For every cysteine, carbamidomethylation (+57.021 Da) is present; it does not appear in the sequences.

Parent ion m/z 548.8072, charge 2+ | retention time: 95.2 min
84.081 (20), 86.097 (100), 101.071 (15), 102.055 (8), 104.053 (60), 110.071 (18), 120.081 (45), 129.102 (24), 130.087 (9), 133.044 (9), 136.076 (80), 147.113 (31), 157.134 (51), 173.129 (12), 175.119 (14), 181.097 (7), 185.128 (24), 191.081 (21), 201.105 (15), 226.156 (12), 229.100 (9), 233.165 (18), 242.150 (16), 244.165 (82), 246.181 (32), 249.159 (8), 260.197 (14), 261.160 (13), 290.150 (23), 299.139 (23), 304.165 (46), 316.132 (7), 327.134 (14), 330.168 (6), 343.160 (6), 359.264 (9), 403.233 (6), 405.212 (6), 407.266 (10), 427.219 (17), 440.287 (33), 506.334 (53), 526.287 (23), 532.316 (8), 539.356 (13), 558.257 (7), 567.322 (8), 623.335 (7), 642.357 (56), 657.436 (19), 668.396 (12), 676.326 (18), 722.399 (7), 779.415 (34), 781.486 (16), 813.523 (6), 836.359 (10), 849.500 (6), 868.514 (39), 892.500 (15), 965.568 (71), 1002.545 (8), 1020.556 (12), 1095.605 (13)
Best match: MPSLEVPVPK, 99%
Chemical formula: C50H85N11O14S
Explained intensity: 43%
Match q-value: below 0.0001
Protein: AHNAK nucleoprotein (Ahnak, A0ABK0LFP9)
Protein positions: 4706-4715
Measured neutral mass: 1095.600 Da
Residues the ladder does not order: P7-V8
Labelled peaks: 86.097 (imm L/I) | 244.165 (y2) | 965.568 (y9) | 104.053 (imm M) | 868.514 (y8) | 440.287 (y4) | 147.113 (y1) | 129.102 (y1-H2O) | 526.287 (int PSLEV) | 84.081 (imm K-NH3) | 427.219 (int PSLE) | 781.486 (y7) | 201.105 (a2) | 539.356 (y5) | 226.156 (y2-H2O) | 668.396 (y6) | 130.087 (y1-NH3) | 229.100 (b2) | 102.055 (imm E) | 558.257 (b5) | 316.132 (b3) | 330.168 (int SLE)
Likely interfering peptide: ALYYLQIHPQELR, 3+, precursor 548.64. Ions: 175.119 (y1) | 185.128 (b2) | 642.357 (y5) | 779.415 (y6) | 892.500 (y7) | 1002.545 (b8) | 1020.556 (y8)

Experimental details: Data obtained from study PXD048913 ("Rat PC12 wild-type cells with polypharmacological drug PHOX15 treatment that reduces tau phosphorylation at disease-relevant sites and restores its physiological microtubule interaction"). Species sampled: Rattus norvegicus. Enzyme used for proteolysis: trypsin. Instrument = Q Exactive.